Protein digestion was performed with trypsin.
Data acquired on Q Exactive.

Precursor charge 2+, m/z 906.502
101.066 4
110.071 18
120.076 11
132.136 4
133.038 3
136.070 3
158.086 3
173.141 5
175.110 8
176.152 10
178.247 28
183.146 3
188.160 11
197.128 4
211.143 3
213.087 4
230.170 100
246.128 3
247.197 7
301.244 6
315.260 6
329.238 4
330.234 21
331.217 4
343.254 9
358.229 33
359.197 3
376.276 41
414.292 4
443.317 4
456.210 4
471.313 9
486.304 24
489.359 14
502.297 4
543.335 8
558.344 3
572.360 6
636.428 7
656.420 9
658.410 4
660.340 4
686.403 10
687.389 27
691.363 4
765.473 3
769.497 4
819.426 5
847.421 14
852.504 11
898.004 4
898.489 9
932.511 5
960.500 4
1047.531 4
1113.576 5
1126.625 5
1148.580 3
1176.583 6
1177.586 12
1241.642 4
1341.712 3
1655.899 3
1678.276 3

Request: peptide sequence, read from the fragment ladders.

Precursor: m/z 906.502; charge: 2+; neutral mass: 1810.989 Da.

y ladder, read from the C-terminal end, beginning with water plus a proton (19.018):
y1 376.276: +357.258 = K(+229.16)
y2 489.359: +113.083 = L/I
y3 636.428: +147.069 = F
y4 765.473: +129.045 = E
y5 852.504: +87.031 = S
What remains between the final y ion and the whole peptide (MH+)? 959.49 = a gap (residues unknown)

Starting from a proton (1.007), the b series reads from the N-terminus:
b1 358.229: +357.222 = Q with the terminal +229.16
b2 471.313: +113.084 = L/I
b3 572.360: +101.047 = T
b4 687.389: +115.029 = D
b5 847.421: +160.032 = C(+57.02)
b6 960.500: +113.079 = L/I
b7 1047.531: +87.031 = S
b8 1176.583: +129.052 = E
End of the b ladder to MH+ - H2O: 617.40 = a gap (residues unknown)

Match = [TMT6plex]-QLTDC[Carbamidomethyl]ISEFLK[TMT6plex], mass (calc.) = 1810.990 Da. Note that the steps do not separate L from I.

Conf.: 0.99
Annotated peaks:
230.17: tag ion
330.23: a1
358.23: b1
376.28: y1
443.32: a2
471.31: b2
489.36: y2
572.36: b3
636.43: y3
687.39: b4
765.47: y4
819.43: a5
847.42: b5
852.50: y5
932.51: a6
960.50: b6
1047.53: b7
1148.58: a8
1176.58: b8